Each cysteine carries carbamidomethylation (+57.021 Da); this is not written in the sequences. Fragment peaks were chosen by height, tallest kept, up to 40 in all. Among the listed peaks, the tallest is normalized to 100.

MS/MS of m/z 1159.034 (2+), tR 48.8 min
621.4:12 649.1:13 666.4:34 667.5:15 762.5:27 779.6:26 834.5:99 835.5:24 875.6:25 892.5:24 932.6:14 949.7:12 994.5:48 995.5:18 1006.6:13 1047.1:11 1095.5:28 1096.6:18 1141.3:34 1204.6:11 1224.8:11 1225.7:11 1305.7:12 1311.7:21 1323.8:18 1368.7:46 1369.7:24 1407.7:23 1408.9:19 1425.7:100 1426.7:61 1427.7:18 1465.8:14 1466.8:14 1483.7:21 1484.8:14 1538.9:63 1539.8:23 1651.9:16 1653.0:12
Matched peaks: no assignments
Candidates: not identified
Measured neutral mass: 2316.053 Da

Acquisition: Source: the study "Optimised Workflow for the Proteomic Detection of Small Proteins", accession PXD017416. Sample: Bacillus subtilis subsp. subtilis str. 168. Conditions of this sample: strain: 168 trp+; material: cells (intracellular proteins); extract: Lys-C digest; method: LTQ Orbitrap Elite, CID. The fragments were produced by CID. MS2 resolution: low (0.5 m/z tolerance).